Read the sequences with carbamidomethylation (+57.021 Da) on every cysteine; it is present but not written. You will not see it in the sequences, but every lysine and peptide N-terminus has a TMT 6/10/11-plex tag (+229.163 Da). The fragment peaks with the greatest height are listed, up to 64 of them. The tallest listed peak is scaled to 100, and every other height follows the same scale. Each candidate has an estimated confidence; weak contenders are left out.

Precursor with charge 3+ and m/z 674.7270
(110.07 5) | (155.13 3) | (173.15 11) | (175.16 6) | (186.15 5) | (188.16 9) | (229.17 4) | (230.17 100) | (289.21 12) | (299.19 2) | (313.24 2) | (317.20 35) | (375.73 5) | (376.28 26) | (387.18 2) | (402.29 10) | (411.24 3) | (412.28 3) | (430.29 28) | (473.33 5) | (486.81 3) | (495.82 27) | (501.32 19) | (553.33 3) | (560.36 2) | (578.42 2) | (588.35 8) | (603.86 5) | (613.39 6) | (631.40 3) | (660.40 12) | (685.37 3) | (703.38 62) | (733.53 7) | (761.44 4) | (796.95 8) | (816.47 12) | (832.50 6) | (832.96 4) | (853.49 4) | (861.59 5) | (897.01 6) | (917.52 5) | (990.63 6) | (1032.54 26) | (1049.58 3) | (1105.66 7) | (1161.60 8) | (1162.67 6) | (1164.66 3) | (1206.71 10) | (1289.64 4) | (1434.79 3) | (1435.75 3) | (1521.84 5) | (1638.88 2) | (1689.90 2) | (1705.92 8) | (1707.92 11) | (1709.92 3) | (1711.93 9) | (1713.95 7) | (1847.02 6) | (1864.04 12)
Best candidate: SLASDITDEQKK - firm
Modifications: only the fixed ones
Intensity explained: 73%
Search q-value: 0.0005
Protein match: Ribosyldihydronicotinamide dehydrogenase [quinone] (NQO2, P16083)
Position in protein: 80-91
Taxon: Homo sapiens
Peak assignments:
(110.07 5) "?" | (155.13 3) "?" | (173.15 11) "?" | (175.16 6) "?" | (186.15 5) "?" | (188.16 9) "?" | (229.17 4) "?" | (230.17 100) "intact tag" | (289.21 12) "a1" | (299.19 2) "?" | (313.24 2) "?" | (317.20 35) "b1" | (375.73 5) "?" | (376.28 26) "y1" | (387.18 2) "int LASD" | (402.29 10) "a2" | (411.24 3) "?" | (412.28 3) "b2-18" | (430.29 28) "b2" | (473.33 5) "a3" | (486.81 3) "y4-18(2+)" | (495.82 27) "y4(2+)" | (501.32 19) "b3" | (553.33 3) "y5(2+)" | (560.36 2) "a4" | (578.42 2) "?" | (588.35 8) "b4" | (603.86 5) "y6(2+)" | (613.39 6) "?" | (631.40 3) "?" | (660.40 12) "y7(2+)" | (685.37 3) "b5-18" | (703.38 62) "b5" | (733.53 7) "y2" | (761.44 4) "?" | (796.95 8) "y10(2+)" | (816.47 12) "b6" | (832.50 6) "?" | (832.96 4) "?" | (853.49 4) "y11(2+)" | (861.59 5) "y3" | (897.01 6) "?" | (917.52 5) "b7" | (990.63 6) "y4" | (1032.54 26) "b8" | (1049.58 3) "?" | (1105.66 7) "y5" | (1161.60 8) "?" | (1162.67 6) "?" | (1164.66 3) "?" | (1206.71 10) "y6" | (1289.64 4) "b10" | (1434.79 3) "?" | (1435.75 3) "?" | (1521.84 5) "y9" | (1638.88 2) "?" | (1689.90 2) "?" | (1705.92 8) "?" | (1707.92 11) "?" | (1709.92 3) "?" | (1711.93 9) "?" | (1713.95 7) "?" | (1847.02 6) "?" | (1864.04 12) "?"

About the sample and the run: organism=Homo sapiens. The sample: material: lysate mix of HEK293, K-562, HepG2 cells and placenta; method: kinobeads pull-down, TMT labelled. The peptides come from proteins digested with trypsin.